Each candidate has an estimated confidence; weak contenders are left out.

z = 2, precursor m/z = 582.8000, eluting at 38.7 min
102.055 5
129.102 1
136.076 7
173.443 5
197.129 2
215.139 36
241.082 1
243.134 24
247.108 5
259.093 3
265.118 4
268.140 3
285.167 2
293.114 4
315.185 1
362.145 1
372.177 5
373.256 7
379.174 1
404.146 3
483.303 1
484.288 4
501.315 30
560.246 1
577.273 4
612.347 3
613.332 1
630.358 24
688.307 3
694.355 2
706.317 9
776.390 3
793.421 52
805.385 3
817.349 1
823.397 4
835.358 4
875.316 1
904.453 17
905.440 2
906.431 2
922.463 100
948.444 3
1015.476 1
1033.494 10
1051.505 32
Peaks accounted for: 102.055 is Imm-E, 136.076 is Imm-Y, 215.139 is a2, 241.082 is internal EE-H2O, 243.134 is b2, 259.093 is internal EE, 265.118 is internal EY-CO, 285.167 is internal QR, 293.114 is internal EY, 372.177 is b3, 373.256 is y3, 483.303 is y4-H2O, 484.288 is y4-NH3, 501.315 is y4, 577.273 is internal YEQR, 612.347 is y5-H2O, 613.332 is y5-NH3, 630.358 is y5, 776.390 is y6-NH3, 793.421 is y6, 904.453 is y7-H2O, 905.440 is y7-NH3, 922.463 is y7, 948.444 is b7, 1033.494 is y8-H2O, 1051.505 is y8
Leading candidate: LEEYEQRVV 0.99
PTMs: none
Calculated monoisotopic mass: 1163.5823 Da
Explained intensity: 88%
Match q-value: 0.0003
From protein: Microtubule-actin cross-linking factor 1, isoforms 1/2/3/4/5 (MACF1, Q9UPN3)
Location: 1060-1068
Measured neutral mass: 1163.585 Da
Order not fixed by the main ion series: none

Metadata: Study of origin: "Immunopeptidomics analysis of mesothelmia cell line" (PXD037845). The biological material was derived from Homo sapiens. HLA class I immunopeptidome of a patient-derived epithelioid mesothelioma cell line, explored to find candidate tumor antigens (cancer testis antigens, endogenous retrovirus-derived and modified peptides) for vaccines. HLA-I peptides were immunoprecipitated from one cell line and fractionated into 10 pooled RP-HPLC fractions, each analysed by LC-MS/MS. Take into account that no protease digestion was applied to these peptides. Spectrometer: Orbitrap Fusion.